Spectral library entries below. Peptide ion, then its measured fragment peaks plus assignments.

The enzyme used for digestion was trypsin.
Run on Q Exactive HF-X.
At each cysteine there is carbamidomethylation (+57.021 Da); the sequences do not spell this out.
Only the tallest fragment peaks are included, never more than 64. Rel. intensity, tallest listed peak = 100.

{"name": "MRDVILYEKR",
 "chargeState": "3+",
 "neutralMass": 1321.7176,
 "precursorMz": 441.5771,
 "peaks": [
  {"m_z": 110.071, "relInt": 3},
  {"m_z": 115.086, "relInt": 2},
  {"m_z": 120.081, "relInt": 3},
  {"m_z": 129.102, "relInt": 100},
  {"m_z": 130.086, "relInt": 15},
  {"m_z": 136.075, "relInt": 20, "assignment": "imm(Y)"},
  {"m_z": 141.102, "relInt": 2},
  {"m_z": 147.112, "relInt": 25},
  {"m_z": 169.097, "relInt": 8},
  {"m_z": 175.118, "relInt": 12, "assignment": "y1"},
  {"m_z": 183.112, "relInt": 2},
  {"m_z": 201.123, "relInt": 33},
  {"m_z": 211.143, "relInt": 3},
  {"m_z": 228.170, "relInt": 2},
  {"m_z": 229.117, "relInt": 4},
  {"m_z": 237.627, "relInt": 4},
  {"m_z": 240.133, "relInt": 3},
  {"m_z": 242.185, "relInt": 5},
  {"m_z": 246.180, "relInt": 11},
  {"m_z": 258.144, "relInt": 5},
  {"m_z": 264.180, "relInt": 2},
  {"m_z": 276.155, "relInt": 3},
  {"m_z": 282.180, "relInt": 19},
  {"m_z": 294.167, "relInt": 3},
  {"m_z": 298.162, "relInt": 5, "assignment": "y4^2"},
  {"m_z": 303.212, "relInt": 15, "assignment": "y2"},
  {"m_z": 319.714, "relInt": 5},
  {"m_z": 328.227, "relInt": 10},
  {"m_z": 339.201, "relInt": 2},
  {"m_z": 353.253, "relInt": 5},
  {"m_z": 357.211, "relInt": 2},
  {"m_z": 359.264, "relInt": 3},
  {"m_z": 359.674, "relInt": 3},
  {"m_z": 381.248, "relInt": 12},
  {"m_z": 384.769, "relInt": 11},
  {"m_z": 389.761, "relInt": 2},
  {"m_z": 403.174, "relInt": 11, "assignment": "b3"},
  {"m_z": 410.274, "relInt": 6},
  {"m_z": 419.710, "relInt": 2},
  {"m_z": 430.301, "relInt": 3},
  {"m_z": 432.255, "relInt": 11, "assignment": "y3"},
  {"m_z": 433.769, "relInt": 4},
  {"m_z": 456.280, "relInt": 3},
  {"m_z": 474.248, "relInt": 6, "assignment": "a4"},
  {"m_z": 502.242, "relInt": 26, "assignment": "b4"},
  {"m_z": 509.343, "relInt": 6},
  {"m_z": 525.302, "relInt": 6},
  {"m_z": 527.353, "relInt": 70},
  {"m_z": 563.266, "relInt": 4},
  {"m_z": 587.331, "relInt": 9, "assignment": "a5"},
  {"m_z": 595.317, "relInt": 27, "assignment": "y4"},
  {"m_z": 607.303, "relInt": 5},
  {"m_z": 615.326, "relInt": 25, "assignment": "b5"},
  {"m_z": 627.293, "relInt": 2},
  {"m_z": 637.437, "relInt": 3},
  {"m_z": 638.384, "relInt": 15},
  {"m_z": 655.448, "relInt": 23},
  {"m_z": 700.415, "relInt": 3, "assignment": "a6"},
  {"m_z": 708.402, "relInt": 16, "assignment": "y5"},
  {"m_z": 718.338, "relInt": 2},
  {"m_z": 728.410, "relInt": 6, "assignment": "b6"},
  {"m_z": 737.453, "relInt": 4},
  {"m_z": 740.378, "relInt": 3},
  {"m_z": 860.470, "relInt": 2}
]}
Confidence in the match: fairly high

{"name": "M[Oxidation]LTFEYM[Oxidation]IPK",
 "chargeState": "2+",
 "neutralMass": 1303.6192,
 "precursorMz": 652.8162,
 "peaks": [
  {"m_z": 101.071, "relInt": 4},
  {"m_z": 102.055, "relInt": 5, "assignment": "imm(E)"},
  {"m_z": 110.072, "relInt": 28},
  {"m_z": 120.081, "relInt": 24, "assignment": "imm(F)"},
  {"m_z": 124.112, "relInt": 7},
  {"m_z": 129.102, "relInt": 33, "assignment": "y1-18"},
  {"m_z": 130.032, "relInt": 7},
  {"m_z": 130.086, "relInt": 9, "assignment": "y1-17"},
  {"m_z": 136.076, "relInt": 15, "assignment": "imm(Y)"},
  {"m_z": 141.102, "relInt": 8},
  {"m_z": 147.113, "relInt": 20, "assignment": "y1"},
  {"m_z": 148.043, "relInt": 4},
  {"m_z": 169.134, "relInt": 49},
  {"m_z": 175.119, "relInt": 7},
  {"m_z": 197.129, "relInt": 28, "assignment": "b2-64"},
  {"m_z": 199.181, "relInt": 4},
  {"m_z": 215.139, "relInt": 5, "assignment": "internal-LT"},
  {"m_z": 219.149, "relInt": 5},
  {"m_z": 221.129, "relInt": 8, "assignment": "internal-TF-28"},
  {"m_z": 223.156, "relInt": 13},
  {"m_z": 226.119, "relInt": 8},
  {"m_z": 226.155, "relInt": 12, "assignment": "y2-18"},
  {"m_z": 233.132, "relInt": 100, "assignment": "a2"},
  {"m_z": 244.166, "relInt": 66, "assignment": "y2"},
  {"m_z": 249.123, "relInt": 6, "assignment": "internal-TF"},
  {"m_z": 251.150, "relInt": 15},
  {"m_z": 261.127, "relInt": 48, "assignment": "b2"},
  {"m_z": 277.119, "relInt": 5, "assignment": "internal-FE"},
  {"m_z": 298.176, "relInt": 9, "assignment": "b3-64"},
  {"m_z": 311.106, "relInt": 11, "assignment": "internal-YM[Oxidation]"},
  {"m_z": 332.209, "relInt": 4},
  {"m_z": 344.164, "relInt": 8, "assignment": "b3-18"},
  {"m_z": 357.250, "relInt": 10, "assignment": "y3"},
  {"m_z": 362.174, "relInt": 11, "assignment": "b3"},
  {"m_z": 372.192, "relInt": 6},
  {"m_z": 378.166, "relInt": 5, "assignment": "internal-TFE"},
  {"m_z": 422.138, "relInt": 7, "assignment": "internal-EYM[Oxidation]-18"},
  {"m_z": 424.188, "relInt": 5, "assignment": "internal-YM[Oxidation]I"},
  {"m_z": 440.149, "relInt": 9, "assignment": "internal-EYM[Oxidation]"},
  {"m_z": 440.183, "relInt": 6, "assignment": "internal-FEY"},
  {"m_z": 504.285, "relInt": 5, "assignment": "y4"},
  {"m_z": 523.221, "relInt": 6},
  {"m_z": 541.230, "relInt": 4, "assignment": "internal-TFEY"},
  {"m_z": 587.217, "relInt": 10, "assignment": "internal-FEYM[Oxidation]"},
  {"m_z": 594.289, "relInt": 6},
  {"m_z": 603.352, "relInt": 6, "assignment": "y5-64"},
  {"m_z": 624.265, "relInt": 5},
  {"m_z": 667.349, "relInt": 12, "assignment": "y5"},
  {"m_z": 670.253, "relInt": 7},
  {"m_z": 688.265, "relInt": 5},
  {"m_z": 712.435, "relInt": 5},
  {"m_z": 732.393, "relInt": 5, "assignment": "y6-64"},
  {"m_z": 737.351, "relInt": 6, "assignment": "b6-64"},
  {"m_z": 783.340, "relInt": 5, "assignment": "b6-18"},
  {"m_z": 796.392, "relInt": 13, "assignment": "y6"},
  {"m_z": 801.347, "relInt": 4, "assignment": "b6"},
  {"m_z": 879.461, "relInt": 11, "assignment": "y7-64"},
  {"m_z": 933.443, "relInt": 4},
  {"m_z": 943.460, "relInt": 14, "assignment": "y7"},
  {"m_z": 945.418, "relInt": 4},
  {"m_z": 980.511, "relInt": 16, "assignment": "y8-64"},
  {"m_z": 1044.508, "relInt": 15, "assignment": "y8"},
  {"m_z": 1055.578, "relInt": 7},
  {"m_z": 1064.659, "relInt": 9}
]}
Confidence in the match: high

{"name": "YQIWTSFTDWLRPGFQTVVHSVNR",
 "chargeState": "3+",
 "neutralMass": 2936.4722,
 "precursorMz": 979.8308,
 "peaks": [
  {"m_z": 101.071, "relInt": 9, "assignment": "imm(Q)"},
  {"m_z": 102.055, "relInt": 5},
  {"m_z": 104.053, "relInt": 3},
  {"m_z": 110.072, "relInt": 17, "assignment": "imm(H)"},
  {"m_z": 119.049, "relInt": 3},
  {"m_z": 120.081, "relInt": 38, "assignment": "imm(F)"},
  {"m_z": 126.055, "relInt": 3},
  {"m_z": 129.066, "relInt": 3},
  {"m_z": 129.102, "relInt": 58},
  {"m_z": 130.086, "relInt": 5},
  {"m_z": 136.076, "relInt": 83, "assignment": "imm(Y)"},
  {"m_z": 138.055, "relInt": 3},
  {"m_z": 141.102, "relInt": 6},
  {"m_z": 147.113, "relInt": 8},
  {"m_z": 159.092, "relInt": 7, "assignment": "imm(W)"},
  {"m_z": 169.133, "relInt": 3},
  {"m_z": 171.113, "relInt": 3},
  {"m_z": 173.128, "relInt": 7, "assignment": "internal-TV-28"},
  {"m_z": 175.119, "relInt": 8, "assignment": "y1"},
  {"m_z": 181.061, "relInt": 4},
  {"m_z": 181.097, "relInt": 32},
  {"m_z": 183.149, "relInt": 4},
  {"m_z": 185.092, "relInt": 6},
  {"m_z": 185.165, "relInt": 4},
  {"m_z": 191.118, "relInt": 4},
  {"m_z": 197.128, "relInt": 3},
  {"m_z": 201.123, "relInt": 4, "assignment": "internal-TV"},
  {"m_z": 212.103, "relInt": 3},
  {"m_z": 213.087, "relInt": 6},
  {"m_z": 214.155, "relInt": 3, "assignment": "internal-QI-28"},
  {"m_z": 215.139, "relInt": 3},
  {"m_z": 216.098, "relInt": 4},
  {"m_z": 226.119, "relInt": 4},
  {"m_z": 226.155, "relInt": 8},
  {"m_z": 227.103, "relInt": 4},
  {"m_z": 242.150, "relInt": 3, "assignment": "internal-QI"},
  {"m_z": 244.165, "relInt": 13},
  {"m_z": 264.134, "relInt": 4, "assignment": "a2"},
  {"m_z": 270.181, "relInt": 3},
  {"m_z": 272.175, "relInt": 4, "assignment": "internal-IW-28"},
  {"m_z": 275.102, "relInt": 15, "assignment": "b2-17"},
  {"m_z": 292.129, "relInt": 100, "assignment": "b2"},
  {"m_z": 300.171, "relInt": 5, "assignment": "internal-IW"},
  {"m_z": 405.213, "relInt": 18, "assignment": "b3"},
  {"m_z": 591.292, "relInt": 4, "assignment": "b4"},
  {"m_z": 612.320, "relInt": 4, "assignment": "y5"},
  {"m_z": 711.393, "relInt": 3, "assignment": "y6"},
  {"m_z": 748.909, "relInt": 6, "assignment": "y13^2"},
  {"m_z": 805.451, "relInt": 5, "assignment": "y14^2"},
  {"m_z": 898.489, "relInt": 40, "assignment": "y15^2"},
  {"m_z": 956.002, "relInt": 8, "assignment": "y16^2"},
  {"m_z": 1006.527, "relInt": 14, "assignment": "y17^2"},
  {"m_z": 1080.061, "relInt": 15, "assignment": "y18^2"},
  {"m_z": 1114.572, "relInt": 3, "assignment": "y19-18^2"},
  {"m_z": 1123.578, "relInt": 33, "assignment": "y19^2"},
  {"m_z": 1152.087, "relInt": 3},
  {"m_z": 1165.092, "relInt": 5, "assignment": "y20-18^2"},
  {"m_z": 1174.101, "relInt": 50, "assignment": "y20^2"},
  {"m_z": 1258.136, "relInt": 6, "assignment": "y21-18^2"},
  {"m_z": 1258.636, "relInt": 11, "assignment": "y21-17^2"},
  {"m_z": 1267.141, "relInt": 58, "assignment": "y21^2"},
  {"m_z": 1314.680, "relInt": 4, "assignment": "y22-18^2"},
  {"m_z": 1323.683, "relInt": 35, "assignment": "y22^2"},
  {"m_z": 1340.709, "relInt": 10, "assignment": "y12"}
]}
Confidence in the match: high

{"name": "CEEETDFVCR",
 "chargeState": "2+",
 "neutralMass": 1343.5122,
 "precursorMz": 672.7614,
 "peaks": [
  {"m_z": 101.071, "relInt": 8},
  {"m_z": 102.055, "relInt": 5, "assignment": "imm(E)"},
  {"m_z": 110.071, "relInt": 55},
  {"m_z": 129.102, "relInt": 100},
  {"m_z": 130.086, "relInt": 67},
  {"m_z": 133.043, "relInt": 8, "assignment": "a1"},
  {"m_z": 147.112, "relInt": 53},
  {"m_z": 164.118, "relInt": 8},
  {"m_z": 166.061, "relInt": 30},
  {"m_z": 175.118, "relInt": 7, "assignment": "y1"},
  {"m_z": 199.053, "relInt": 5},
  {"m_z": 199.071, "relInt": 6},
  {"m_z": 201.123, "relInt": 4},
  {"m_z": 209.139, "relInt": 13},
  {"m_z": 215.138, "relInt": 5},
  {"m_z": 218.149, "relInt": 10},
  {"m_z": 220.107, "relInt": 22},
  {"m_z": 237.134, "relInt": 39},
  {"m_z": 240.133, "relInt": 8},
  {"m_z": 244.165, "relInt": 25},
  {"m_z": 253.165, "relInt": 4},
  {"m_z": 257.160, "relInt": 6},
  {"m_z": 258.144, "relInt": 11},
  {"m_z": 262.085, "relInt": 16, "assignment": "a2"},
  {"m_z": 266.160, "relInt": 5},
  {"m_z": 290.080, "relInt": 14, "assignment": "b2"},
  {"m_z": 298.175, "relInt": 8},
  {"m_z": 316.186, "relInt": 10},
  {"m_z": 331.233, "relInt": 9},
  {"m_z": 335.148, "relInt": 6, "assignment": "y2"},
  {"m_z": 337.202, "relInt": 4},
  {"m_z": 343.172, "relInt": 5},
  {"m_z": 357.248, "relInt": 3},
  {"m_z": 394.715, "relInt": 26},
  {"m_z": 411.259, "relInt": 5},
  {"m_z": 419.121, "relInt": 7, "assignment": "b3"},
  {"m_z": 434.217, "relInt": 4, "assignment": "y3"},
  {"m_z": 458.198, "relInt": 17},
  {"m_z": 458.296, "relInt": 4},
  {"m_z": 571.281, "relInt": 7},
  {"m_z": 581.285, "relInt": 14, "assignment": "y4"},
  {"m_z": 600.290, "relInt": 14},
  {"m_z": 642.318, "relInt": 8},
  {"m_z": 664.291, "relInt": 10},
  {"m_z": 696.310, "relInt": 9, "assignment": "y5"},
  {"m_z": 699.361, "relInt": 4},
  {"m_z": 732.577, "relInt": 4},
  {"m_z": 732.827, "relInt": 3},
  {"m_z": 757.345, "relInt": 4},
  {"m_z": 797.359, "relInt": 19, "assignment": "y6"},
  {"m_z": 831.365, "relInt": 4},
  {"m_z": 882.381, "relInt": 3},
  {"m_z": 888.047, "relInt": 3},
  {"m_z": 908.396, "relInt": 5, "assignment": "y7-18"},
  {"m_z": 908.731, "relInt": 3},
  {"m_z": 925.072, "relInt": 4},
  {"m_z": 925.402, "relInt": 4},
  {"m_z": 926.402, "relInt": 15, "assignment": "y7"},
  {"m_z": 927.735, "relInt": 3},
  {"m_z": 930.745, "relInt": 8},
  {"m_z": 931.081, "relInt": 4},
  {"m_z": 1009.792, "relInt": 4},
  {"m_z": 1037.433, "relInt": 5, "assignment": "y8-18"},
  {"m_z": 1055.443, "relInt": 25, "assignment": "y8"}
]}
Confidence in the match: high